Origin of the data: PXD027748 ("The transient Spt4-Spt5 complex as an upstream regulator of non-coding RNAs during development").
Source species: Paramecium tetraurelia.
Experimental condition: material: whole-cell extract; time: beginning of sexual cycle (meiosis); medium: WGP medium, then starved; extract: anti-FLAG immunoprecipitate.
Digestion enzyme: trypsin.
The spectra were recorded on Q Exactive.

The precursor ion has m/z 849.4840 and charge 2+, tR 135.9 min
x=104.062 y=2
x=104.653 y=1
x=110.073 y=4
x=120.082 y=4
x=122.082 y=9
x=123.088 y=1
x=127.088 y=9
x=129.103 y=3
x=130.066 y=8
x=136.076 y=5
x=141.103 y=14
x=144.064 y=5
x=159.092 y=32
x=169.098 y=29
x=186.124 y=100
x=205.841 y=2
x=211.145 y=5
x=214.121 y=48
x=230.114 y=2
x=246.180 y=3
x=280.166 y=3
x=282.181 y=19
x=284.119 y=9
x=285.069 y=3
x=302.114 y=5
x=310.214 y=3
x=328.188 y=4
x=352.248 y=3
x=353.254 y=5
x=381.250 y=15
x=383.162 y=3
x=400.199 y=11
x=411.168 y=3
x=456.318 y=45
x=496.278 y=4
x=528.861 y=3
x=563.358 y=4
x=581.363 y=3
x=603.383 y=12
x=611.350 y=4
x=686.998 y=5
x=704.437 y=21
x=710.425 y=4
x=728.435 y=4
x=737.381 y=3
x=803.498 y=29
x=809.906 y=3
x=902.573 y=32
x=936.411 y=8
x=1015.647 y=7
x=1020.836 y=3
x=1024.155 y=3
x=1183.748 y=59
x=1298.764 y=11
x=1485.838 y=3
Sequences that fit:
- NVWDPAIVVTFPLVK | almost certain
PTMs: none
Chemical formula: C83H128N18O20
Error: -1.0 ppm
Share of listed intensity explained: 79%
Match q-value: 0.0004
Order not shown by the fragments: N1-V2, P5-A6, P12-L13, V14-K15
Peak identities:
- 246.180: y_2
- 456.318: y_4
- 603.383: y_5
- 704.437: y_6
- 803.498: y_7
- 902.573: y_8
- 1015.647: y_9
- 1183.748: y_11
- 1298.764: y_12
- 214.121: b_2
- 400.199: b_3
- 129.103: y_1-H2O
- 186.124: a_2
- 141.103: int(PA-CO)
- 169.098: int(PA)
- 211.145: int(PL)
- 282.181: int(PAI)
- 302.114: int(WD)
- 310.214: int(PLV)
- 381.250: int(PAIV)
- 581.363: int(PAIVVT)
- 120.082: immonium F
- 159.092: immonium W